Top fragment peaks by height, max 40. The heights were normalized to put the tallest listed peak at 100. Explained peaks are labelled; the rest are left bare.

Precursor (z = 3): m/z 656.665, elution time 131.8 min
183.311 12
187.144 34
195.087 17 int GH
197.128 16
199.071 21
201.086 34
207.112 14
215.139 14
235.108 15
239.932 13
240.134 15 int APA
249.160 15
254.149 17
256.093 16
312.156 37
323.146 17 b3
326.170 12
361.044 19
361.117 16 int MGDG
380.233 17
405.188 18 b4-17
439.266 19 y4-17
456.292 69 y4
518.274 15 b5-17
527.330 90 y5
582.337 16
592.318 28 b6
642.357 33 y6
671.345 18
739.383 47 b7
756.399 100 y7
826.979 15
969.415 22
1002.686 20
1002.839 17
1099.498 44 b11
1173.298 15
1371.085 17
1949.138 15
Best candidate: QGHVIGFMGDGINDAPALR [good]
Chemical formula: C85H134N26O26S | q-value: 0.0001 | Observed mass: 1966.973 Da | Order not fixed by the main ion series: Q1-H3, V4-G6, M8-G11, P16-R19

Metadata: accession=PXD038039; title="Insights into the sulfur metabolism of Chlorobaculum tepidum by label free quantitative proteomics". The sample under study is from Chlorobaculum tepidum TLS. Sample details: material: whole cell lysate; time: 20 hours post incubation. The peptides come from proteins digested with trypsin. These are HCD spectra.